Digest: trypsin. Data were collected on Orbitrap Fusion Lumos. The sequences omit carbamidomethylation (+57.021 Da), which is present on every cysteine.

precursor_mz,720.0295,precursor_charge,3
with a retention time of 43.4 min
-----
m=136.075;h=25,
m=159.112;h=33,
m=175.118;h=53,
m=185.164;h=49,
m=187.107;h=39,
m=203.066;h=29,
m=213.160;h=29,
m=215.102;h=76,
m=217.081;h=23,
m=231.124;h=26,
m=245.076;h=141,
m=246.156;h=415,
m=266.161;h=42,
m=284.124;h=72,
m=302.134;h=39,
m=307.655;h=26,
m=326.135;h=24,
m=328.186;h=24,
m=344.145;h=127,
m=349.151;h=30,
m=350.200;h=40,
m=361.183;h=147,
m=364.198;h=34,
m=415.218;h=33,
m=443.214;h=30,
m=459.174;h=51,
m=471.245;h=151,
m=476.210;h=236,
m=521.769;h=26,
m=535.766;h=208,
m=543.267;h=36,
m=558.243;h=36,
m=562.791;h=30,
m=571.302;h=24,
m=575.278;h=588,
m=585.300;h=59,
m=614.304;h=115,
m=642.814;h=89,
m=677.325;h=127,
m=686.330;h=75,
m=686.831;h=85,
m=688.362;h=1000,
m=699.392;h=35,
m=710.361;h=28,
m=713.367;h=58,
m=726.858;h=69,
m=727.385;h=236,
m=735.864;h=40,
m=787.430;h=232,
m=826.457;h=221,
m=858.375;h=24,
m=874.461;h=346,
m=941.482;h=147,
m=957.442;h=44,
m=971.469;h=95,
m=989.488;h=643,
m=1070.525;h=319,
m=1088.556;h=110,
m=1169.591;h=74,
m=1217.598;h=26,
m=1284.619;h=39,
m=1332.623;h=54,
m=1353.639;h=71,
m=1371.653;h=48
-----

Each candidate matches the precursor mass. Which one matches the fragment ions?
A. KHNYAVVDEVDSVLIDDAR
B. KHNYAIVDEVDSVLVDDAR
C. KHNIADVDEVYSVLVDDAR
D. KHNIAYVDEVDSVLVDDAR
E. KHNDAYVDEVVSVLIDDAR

B fits best. Totals of matched b and y ions: 9 for A, 30 for B, 14 for C, 27 for D and 5 for E.

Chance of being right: 99%
Annotation: y1 (175.118), y2 (246.156), y3 (361.183), y4 (476.210), y5 (575.278), y6 (688.362), y7 (787.430), y8 (874.461), y9 (989.488), y10 (1088.556), y11 (1217.598), y12 (1332.623), b2 (266.161), b4 (543.267), b5 (614.304), b5++ (307.655), b6 (727.385), b6++ (364.198), b7 (826.457), b8 (941.482), b8++ (471.245), b9 (1070.525), b9++ (535.766), b10 (1169.591), b10++ (585.300), b11 (1284.619), b11++ (642.814), b12 (1371.653), b12++ (686.330), b13++ (735.864), y9-H2O (971.469), b6-NH3 (710.361), b12-H2O (1353.639), b12-H2O++ (677.325), b13-H2O++ (726.858), a6 (699.392), int. SV-CO (159.112), int. IV-CO (185.164), int. SV (187.107), int. DS (203.066), int. IV (213.160), int. VD (215.102), int. DE-CO (217.081), int. DE (245.076), int. VDS-H2O (284.124), int. VDS (302.134), int. VDE-H2O (326.135), int. IVD (328.186), int. VDE (344.145), int. NYA (349.151), int. DSVL (415.218), int. VDEV (443.214), int. DEVD (459.174), imm Y (136.075), b12++ isotope (686.831)